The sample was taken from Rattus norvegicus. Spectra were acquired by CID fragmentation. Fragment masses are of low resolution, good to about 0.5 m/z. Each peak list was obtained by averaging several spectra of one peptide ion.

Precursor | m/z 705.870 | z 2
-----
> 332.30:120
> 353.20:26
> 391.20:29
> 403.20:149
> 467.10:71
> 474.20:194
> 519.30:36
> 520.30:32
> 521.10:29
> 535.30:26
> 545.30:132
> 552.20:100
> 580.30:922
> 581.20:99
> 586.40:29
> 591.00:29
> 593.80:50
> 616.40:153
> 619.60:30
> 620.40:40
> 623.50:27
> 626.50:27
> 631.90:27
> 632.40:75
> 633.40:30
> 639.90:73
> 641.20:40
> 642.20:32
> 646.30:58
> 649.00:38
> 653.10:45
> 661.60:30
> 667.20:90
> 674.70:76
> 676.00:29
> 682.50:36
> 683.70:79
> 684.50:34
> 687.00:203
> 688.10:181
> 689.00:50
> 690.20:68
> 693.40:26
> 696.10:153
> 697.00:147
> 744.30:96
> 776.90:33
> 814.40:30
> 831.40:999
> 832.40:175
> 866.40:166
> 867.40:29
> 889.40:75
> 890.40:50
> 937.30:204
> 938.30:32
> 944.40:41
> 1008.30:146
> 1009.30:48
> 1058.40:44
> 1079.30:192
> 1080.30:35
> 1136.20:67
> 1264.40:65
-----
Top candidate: Q(-17.03)LQNISQAAAAGGAK
Probability correct: 99%
Runners-up: none found
Chemical formula: C59H99N19O21
Monoisotopic mass: 1409.7263 Da
Share of listed intensity explained: 67%
Protein match: Cytoplasmic dynein 1 heavy chain 1 (Dync1h1, P38650)
Protein's organism: Rattus norvegicus
Annotation: 332.30: y4; 353.20: b3; 403.20: y5; 467.10: b4; 474.20: y6; 545.30: y7; 552.20: a5; 580.30: b5; 581.20: b5+i; 593.80: y13(2+); 616.40: y8; 667.20: b6; 744.30: y9; 814.40: y10-NH3; 831.40: y10; 832.40: y10+i; 866.40: b8; 867.40: b8+i; 937.30: b9; 938.30: b9+i; 944.40: y11; 1008.30: b10; 1009.30: b10+i; 1058.40: y12; 1079.30: b11; 1080.30: b11+i